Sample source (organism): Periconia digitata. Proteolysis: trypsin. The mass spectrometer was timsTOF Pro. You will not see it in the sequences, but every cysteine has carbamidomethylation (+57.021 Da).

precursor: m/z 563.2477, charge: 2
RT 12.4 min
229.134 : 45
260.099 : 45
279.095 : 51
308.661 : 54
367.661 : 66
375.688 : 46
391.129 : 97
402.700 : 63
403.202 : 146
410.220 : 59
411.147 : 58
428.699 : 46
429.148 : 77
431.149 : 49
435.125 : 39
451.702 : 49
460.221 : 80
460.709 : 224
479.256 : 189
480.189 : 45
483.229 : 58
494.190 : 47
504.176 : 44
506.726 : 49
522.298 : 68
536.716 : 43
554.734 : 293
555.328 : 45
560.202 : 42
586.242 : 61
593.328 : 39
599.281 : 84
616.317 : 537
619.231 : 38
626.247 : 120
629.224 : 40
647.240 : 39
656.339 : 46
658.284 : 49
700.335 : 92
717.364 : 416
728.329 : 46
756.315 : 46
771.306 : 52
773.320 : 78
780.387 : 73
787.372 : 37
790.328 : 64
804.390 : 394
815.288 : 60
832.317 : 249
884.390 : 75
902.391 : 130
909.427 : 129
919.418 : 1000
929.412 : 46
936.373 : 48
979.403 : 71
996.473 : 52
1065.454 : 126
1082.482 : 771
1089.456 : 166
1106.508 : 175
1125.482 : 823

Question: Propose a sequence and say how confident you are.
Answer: (+43.01)-YDSTHGQFK (good, 85%) / none of these (speculative, 15%)

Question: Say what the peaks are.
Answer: y5 2+ at 308.661, b3-H2O at 391.129, y7 2+ at 402.700, y8-NH3 2+ at 451.702, y8 2+ at 460.221, y4 at 479.256, p-NH3 2+ at 554.734, y5-NH3 at 599.281, y5 at 616.317, b5-H2O at 629.224, b5 at 647.240, y6-NH3 at 700.335, y6 at 717.364, y7-NH3 at 787.372, y7 at 804.390, b7-NH3 at 815.288, b7 at 832.317, y8-NH3 at 902.391, y8 at 919.418, b8 at 979.403, p at 1125.482